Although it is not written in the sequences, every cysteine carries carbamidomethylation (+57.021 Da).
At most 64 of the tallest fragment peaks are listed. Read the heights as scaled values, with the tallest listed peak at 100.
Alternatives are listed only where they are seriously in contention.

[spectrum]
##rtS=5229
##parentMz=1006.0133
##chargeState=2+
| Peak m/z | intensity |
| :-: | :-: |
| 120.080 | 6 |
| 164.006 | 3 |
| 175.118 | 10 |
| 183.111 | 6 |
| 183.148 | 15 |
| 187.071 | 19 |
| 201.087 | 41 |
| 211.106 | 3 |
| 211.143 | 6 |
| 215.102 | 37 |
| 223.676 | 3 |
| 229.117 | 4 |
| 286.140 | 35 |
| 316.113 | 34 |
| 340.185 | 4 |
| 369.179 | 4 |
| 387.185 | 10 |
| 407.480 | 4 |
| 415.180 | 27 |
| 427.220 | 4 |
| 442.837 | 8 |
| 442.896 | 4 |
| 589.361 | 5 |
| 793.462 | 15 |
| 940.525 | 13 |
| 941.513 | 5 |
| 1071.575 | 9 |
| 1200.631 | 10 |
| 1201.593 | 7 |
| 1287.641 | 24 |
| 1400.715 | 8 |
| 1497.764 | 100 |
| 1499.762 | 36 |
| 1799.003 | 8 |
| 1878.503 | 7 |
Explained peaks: 120.080 is imm(F), 175.118 is y1, 183.148 is int PL-CO, 187.071 is int DA, 201.087 is int AE, 211.106 is int EV-H2O, 211.143 is int PL, 215.102 is b2, 229.117 is int EV, 286.140 is b3, 316.113 is int DAE, 387.185 is a4, 415.180 is b4, 427.220 is int PLSE, 589.361 is y5, 793.462 is y7, 940.525 is y8, 1071.575 is y9, 1200.631 is y10, 1287.641 is y11, 1400.715 is y12, 1497.764 is y13
Peptide: VDAEVPLSEMFGFSTILR
Estimated probability: 0.99
Next best: -
Modified residues: none; Elemental formula: C91H143N21O28S; Calculated mass: 2010.0132 Da; Explained intensity: 81%; Backbone bonds with an ion: 12 of 17; Precursor neutral mass: 2010.012 Da

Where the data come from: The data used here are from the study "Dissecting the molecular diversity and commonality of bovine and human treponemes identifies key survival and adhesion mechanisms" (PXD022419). Sample details: material: cell pellet. Protein digestion was performed with trypsin. Instrument for these spectra: Q Exactive.